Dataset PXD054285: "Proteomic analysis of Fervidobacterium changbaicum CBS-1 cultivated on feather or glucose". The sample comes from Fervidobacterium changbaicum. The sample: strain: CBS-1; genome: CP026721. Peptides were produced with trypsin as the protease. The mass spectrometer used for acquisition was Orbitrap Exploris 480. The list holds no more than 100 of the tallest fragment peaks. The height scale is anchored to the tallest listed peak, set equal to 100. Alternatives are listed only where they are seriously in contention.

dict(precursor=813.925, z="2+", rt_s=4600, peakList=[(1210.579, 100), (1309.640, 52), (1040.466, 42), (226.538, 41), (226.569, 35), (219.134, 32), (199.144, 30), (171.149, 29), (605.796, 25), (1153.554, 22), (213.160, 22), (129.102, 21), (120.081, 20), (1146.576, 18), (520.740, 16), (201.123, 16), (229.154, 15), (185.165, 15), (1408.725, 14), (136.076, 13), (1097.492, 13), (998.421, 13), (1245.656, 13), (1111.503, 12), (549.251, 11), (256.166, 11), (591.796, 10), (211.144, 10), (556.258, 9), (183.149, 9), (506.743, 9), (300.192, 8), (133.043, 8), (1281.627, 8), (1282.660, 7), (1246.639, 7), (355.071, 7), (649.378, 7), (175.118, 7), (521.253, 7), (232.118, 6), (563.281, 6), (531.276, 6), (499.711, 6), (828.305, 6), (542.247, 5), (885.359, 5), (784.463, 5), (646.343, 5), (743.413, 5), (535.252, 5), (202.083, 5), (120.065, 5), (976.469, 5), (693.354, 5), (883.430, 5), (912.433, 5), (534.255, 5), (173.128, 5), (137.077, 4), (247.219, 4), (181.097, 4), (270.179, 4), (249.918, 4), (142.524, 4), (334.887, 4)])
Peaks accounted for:
120.065	y1 +T
219.134	y2 +V
213.160	b2 +VL
649.378	b6
1040.466	b9 +M(+15.99)DE
520.740	b9^2+
1153.554	b10 +I
1210.579	b11 +G
605.796	b11^2+
1309.640	b12 +V
1408.725	b13 +V
201.123	y2-H2O
300.192	y3-H2O
976.469	b9-CH4SO
1146.576	b11-CH4SO
1245.656	b12-CH4SO
185.165	a2
171.149	int(VV-CO)
199.144	int(VV)
256.166	int(GVV)
270.179	int(IGV)
Call: VLLDAHM(+15.99)DEIGVVVT
Posterior probability: 0.99
Other contenders: none in contention
Chemical formula: C71H119N17O24S
Theoretical neutral mass: 1625.8335 Da
Share of listed intensity explained: 54%
Cleavages seen: 8 of 14
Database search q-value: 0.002
Source protein: M42 family peptidase (CBS1_07220, A0AAE5XCM4)
Organism: Fervidobacterium changbaicum
Neutral mass: 1625.835 Da
Termini: one end was not made by the enzyme
Order not fixed by the main ion series: V1-L2, L3-H6, M7-E9